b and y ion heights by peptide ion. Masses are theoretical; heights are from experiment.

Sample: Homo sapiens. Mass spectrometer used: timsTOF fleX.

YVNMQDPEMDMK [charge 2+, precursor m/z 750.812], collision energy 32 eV
'1238.485' '67' y10+ / '993.402' '54' y8+ / '865.343' '100' y7+ / '751.308' '72' b6+ / '750.316' '18' y6+ / '636.281' '18' b5+ /
'524.221' '51' y4+ / '508.222' '60' b4+ / '263.139' '60' b2+

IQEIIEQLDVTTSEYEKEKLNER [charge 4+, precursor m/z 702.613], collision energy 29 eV
'1424.702' '44' y11+ / '1337.670' '38' y10+ / '1162.584' '43' y19++ / '1106.042' '62' y18++ / '1082.573' '65' b9+ / '977.492' '56' y16++ /
'967.546' '31' b8+ / '920.950' '64' y15++ / '916.521' '48' y7+ / '863.436' '85' y14++ / '854.462' '45' b7+ / '813.902' '100' y13++ /
'788.426' '26' y6+ / '763.378' '26' y12++ / '726.403' '60' b6+ / '712.854' '58' y11++ / '659.383' '32' y5+ / '597.361' '38' b5+ /
'484.277' '31' b4+ / '371.193' '36' b3+

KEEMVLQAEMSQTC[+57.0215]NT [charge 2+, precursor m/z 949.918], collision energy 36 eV
'1404.650' '33' b12+ / '1381.609' '28' y12+ / '1282.540' '26' y11+ / '1189.559' '41' b10+ / '1169.456' '25' y10+ / '1058.519' '100' b9+ /
'1041.398' '47' y9+ / '970.360' '10' y8+ / '929.476' '11' b8+ / '858.439' '26' b7+ / '841.318' '22' y7+ / '730.380' '49' b6+ /
'710.277' '43' y6+ / '617.296' '67' b5+ / '495.187' '45' y4+ / '394.139' '45' y3+

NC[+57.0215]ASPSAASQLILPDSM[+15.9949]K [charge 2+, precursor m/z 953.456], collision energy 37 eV
'1473.762' '51' y14+ / '1313.652' '37' b13+ / '1087.484' '83' b11+ / '932.512' '65' y8+ / '706.344' '85' y6+ / '688.272' '100' b7+ /
'593.260' '58' y5+ / '433.150' '75' b4+

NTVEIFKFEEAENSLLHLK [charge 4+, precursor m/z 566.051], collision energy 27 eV
'1001.499' '32' b17++ / '909.493' '52' y15++ / '824.499' '40' y7+ / '776.370' '35' b13++ / '715.370' '42' y12++ / '710.456' '87' y6+ /
'704.361' '18' b6+ / '623.424' '41' y5+ / '577.314' '9' y10++ / '557.293' '100' b5+ / '510.340' '47' y4+ / '444.209' '38' b4+ /
'397.256' '36' y3+

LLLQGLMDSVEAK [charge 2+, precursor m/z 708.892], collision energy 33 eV
'1199.634' '6' b11+ / '1190.609' '34' y11+ / '1077.525' '16' y10+ / '1070.591' '18' b10+ / '971.523' '43' b9+ / '949.466' '36' y9+ /
'892.444' '37' y8+ / '884.491' '35' b8+ / '779.360' '100' y7+ / '769.464' '48' b7+ / '648.320' '54' y6+ / '638.424' '27' b6+ /
'533.293' '43' y5+ / '525.340' '40' b5+ / '468.318' '50' b4+ / '446.261' '18' y4+ / '340.259' '69' b3+